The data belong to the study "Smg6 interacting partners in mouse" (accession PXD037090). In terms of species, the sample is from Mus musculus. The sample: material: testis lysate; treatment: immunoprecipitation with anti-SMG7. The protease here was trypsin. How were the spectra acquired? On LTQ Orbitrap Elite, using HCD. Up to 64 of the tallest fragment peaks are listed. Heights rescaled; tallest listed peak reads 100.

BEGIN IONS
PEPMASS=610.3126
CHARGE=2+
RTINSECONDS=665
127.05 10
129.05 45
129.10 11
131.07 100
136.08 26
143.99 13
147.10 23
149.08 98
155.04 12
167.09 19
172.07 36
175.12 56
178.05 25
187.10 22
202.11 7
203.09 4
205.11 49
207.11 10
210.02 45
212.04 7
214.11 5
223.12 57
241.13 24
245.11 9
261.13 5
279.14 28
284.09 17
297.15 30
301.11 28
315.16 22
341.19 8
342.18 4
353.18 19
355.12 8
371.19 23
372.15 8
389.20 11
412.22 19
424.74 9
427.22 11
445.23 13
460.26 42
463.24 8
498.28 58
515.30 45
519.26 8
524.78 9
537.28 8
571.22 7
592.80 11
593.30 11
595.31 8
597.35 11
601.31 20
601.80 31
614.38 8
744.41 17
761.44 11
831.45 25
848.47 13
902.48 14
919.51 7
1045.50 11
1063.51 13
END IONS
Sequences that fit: {"GNEASFVPSRR": 0.99}
Modified residues: none; Error: +0.1 ppm; Protein match: Myosin-11 (Myh11, O08638); Position in protein: 1931-1941; Order not fixed by the main ion series: G1-N2, P8-R10
Identified fragments:
175.12  y1
515.30  y4
614.38  y5
761.44  y6
848.47  y7
424.74  y7(2+)
919.51  y8
460.26  y8(2+)
524.78  y9(2+)
172.07  b2
301.11  b3
372.15  b4
1045.50  b10
498.28  y4-NH3
597.35  y5-NH3
744.41  y6-NH3
831.45  y7-NH3
902.48  y8-NH3
155.04  b2-NH3
284.09  b3-NH3
355.12  b4-NH3
601.31  parent-H2O(2+)
601.80  parent-NH3(2+)
341.19  internal-PSR